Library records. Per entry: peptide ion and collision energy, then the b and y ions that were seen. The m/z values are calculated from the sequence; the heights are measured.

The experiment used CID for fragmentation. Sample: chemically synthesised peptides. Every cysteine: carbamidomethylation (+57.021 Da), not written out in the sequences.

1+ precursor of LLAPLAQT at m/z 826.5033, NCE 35
319.161 / 10 "y(3)" | 395.265 / 30 "b(4)" | 508.349 / 80 "b(5)" | 529.298 / 999 "y(5)" | 579.386 / 340 "b(6)" | 600.335 / 350 "y(6)" | 707.445 / 460 "b(7)" | 713.419 / 30 "y(7)"

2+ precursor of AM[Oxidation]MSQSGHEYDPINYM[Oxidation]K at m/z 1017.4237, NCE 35
457.212 / 50 "y(3)" | 488.187 / 20 "b(9)++" | 565.211 / 10 "b(5)" | 571.254 / 100 "y(4)" | 684.339 / 10 "y(5)" | 691.806 / 20 "y(11)++" | 709.264 / 10 "b(7)" | 781.391 / 999 "y(6)" |
789.322 / 40 "b(14)++" | 799.351 / 20 "y(13)++" | 842.867 / 70 "y(14)++" | 846.323 / 100 "b(8)" | 870.853 / 20 "b(15)++" | 896.418 / 90 "y(7)" | 908.387 / 90 "y(15)++" | 944.371 / 100 "b(16)++" |
975.366 / 110 "b(9)" | 981.905 / 20 "y(16)++" | 1059.482 / 80 "y(8)" | 1138.429 / 110 "b(10)" | 1188.524 / 70 "y(9)" | 1253.456 / 959 "b(11)" | 1325.583 / 40 "y(10)" | 1382.604 / 60 "y(11)" |
1463.593 / 110 "b(13)" | 1469.637 / 70 "y(12)" | 1577.636 / 50 "b(14)" | 1740.699 / 60 "b(15)"

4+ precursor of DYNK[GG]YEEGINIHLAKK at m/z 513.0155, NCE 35
199.467 / 20 "y(5)+++" | 279.098 / 90 "b(2)" | 318.143 / 50 "b(4)++" | 331.878 / 10 "y(9)+++" | 346.245 / 10 "y(3)" | 355.240 / 40 "y(6)++" | 374.893 / 50 "y(10)+++" | 393.140 / 30 "b(3)" |
399.674 / 80 "b(5)++" | 412.261 / 230 "y(7)++" | 417.907 / 80 "y(11)+++" | 459.329 / 30 "y(4)" | 464.196 / 210 "b(6)++" | 468.803 / 160 "y(8)++" | 472.261 / 220 "y(12)+++" | 497.314 / 759 "y(9)++" |
528.717 / 70 "b(7)++" | 530.911 / 10 "b(12)+++" | 552.974 / 300 "y(13)+++" | 557.228 / 40 "b(8)++" | 561.835 / 549 "y(10)++" | 568.606 / 10 "b(13)+++" | 590.988 / 999 "y(14)+++" | 596.388 / 60 "y(5)" |
613.770 / 20 "b(9)++" | 626.356 / 589 "y(11)++" | 635.278 / 120 "b(4)" | 645.343 / 90 "y(15)+++" | 707.888 / 130 "y(12)++" | 709.472 / 30 "y(6)" | 798.342 / 70 "b(5)" | 927.384 / 40 "b(6)"

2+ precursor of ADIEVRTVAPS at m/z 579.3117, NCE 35
203.103 / 310 "y(2)" | 274.140 / 220 "y(3)" | 300.155 / 20 "b(3)" | 342.687 / 20 "b(6)++" | 393.211 / 60 "b(7)++" | 429.198 / 60 "b(4)" | 429.738 / 10 "y(8)++" | 442.745 / 10 "b(8)++" |
474.256 / 100 "y(5)" | 478.264 / 70 "b(9)++" | 486.280 / 50 "y(9)++" | 526.790 / 140 "b(10)++" | 528.266 / 70 "b(5)" | 543.793 / 30 "y(10)++" | 630.357 / 110 "y(6)" | 684.367 / 330 "b(6)" |
729.425 / 90 "y(7)" | 785.415 / 20 "b(7)" | 858.468 / 80 "y(8)" | 884.484 / 509 "b(8)" | 955.521 / 999 "b(9)" | 971.552 / 10 "y(9)"

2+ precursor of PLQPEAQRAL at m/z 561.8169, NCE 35
211.144 / 90 "b(2)" | 339.203 / 460 "b(3)" | 359.240 / 50 "y(3)" | 392.719 / 10 "y(7)++" | 456.749 / 50 "y(8)++" | 460.751 / 40 "b(8)++" | 487.299 / 50 "y(4)" | 496.270 / 100 "b(9)++" |
513.291 / 10 "y(9)++" | 636.335 / 10 "b(6)" | 687.378 / 10 "y(6)" | 764.394 / 20 "b(7)" | 784.431 / 999 "y(7)" | 912.490 / 140 "y(8)"

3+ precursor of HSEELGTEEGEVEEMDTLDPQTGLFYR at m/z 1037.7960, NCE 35
328.182 / 10 "y(5)++" | 338.182 / 60 "y(2)" | 483.183 / 40 "b(4)" | 485.251 / 210 "y(3)" | 491.261 / 210 "y(8)++" | 506.715 / 10 "b(9)++" | 535.225 / 10 "b(10)++" | 548.775 / 10 "y(9)++" |
596.267 / 30 "b(5)" | 598.335 / 60 "y(4)" | 599.747 / 50 "b(11)++" | 605.317 / 40 "y(10)++" | 653.289 / 10 "b(6)" | 655.356 / 130 "y(5)" | 655.841 / 100 "y(11)++" | 713.802 / 30 "b(13)++" |
754.337 / 40 "b(7)" | 756.404 / 160 "y(6)" | 778.874 / 80 "y(13)++" | 843.396 / 40 "y(14)++" | 843.844 / 150 "b(15)++" | 883.379 / 70 "b(8)" | 884.462 / 80 "y(7)" | 901.357 / 50 "b(16)++" |
907.917 / 40 "y(15)++" | 951.881 / 410 "b(17)++" | 957.451 / 40 "y(16)++" | 981.515 / 849 "y(8)" | 1008.423 / 769 "b(18)++" | 1012.422 / 50 "b(9)" | 1021.972 / 10 "y(17)++" | 1065.936 / 190 "b(19)++" |
1069.443 / 20 "b(10)" | 1096.542 / 999 "y(9)" | 1115.004 / 40 "y(19)++" | 1178.492 / 100 "b(21)++" | 1179.526 / 80 "y(20)++" | 1198.486 / 120 "b(11)" | 1209.626 / 120 "y(10)" | 1229.016 / 140 "b(22)++" |
1230.050 / 90 "y(21)++" | 1257.527 / 50 "b(23)++" | 1258.560 / 80 "y(22)++" | 1297.554 / 110 "b(12)" | 1310.674 / 50 "y(11)" | 1314.069 / 420 "b(24)++" | 1315.102 / 290 "y(23)++" | 1379.624 / 100 "y(24)++" |
1387.603 / 280 "b(25)++" | 1425.701 / 50 "y(12)" | 1426.597 / 100 "b(13)" | 1444.145 / 20 "y(25)++" | 1487.661 / 20 "y(26)++" | 1555.639 / 40 "b(14)" | 1556.741 / 40 "y(13)" | 1686.680 / 40 "b(15)" |
1801.707 / 20 "b(16)"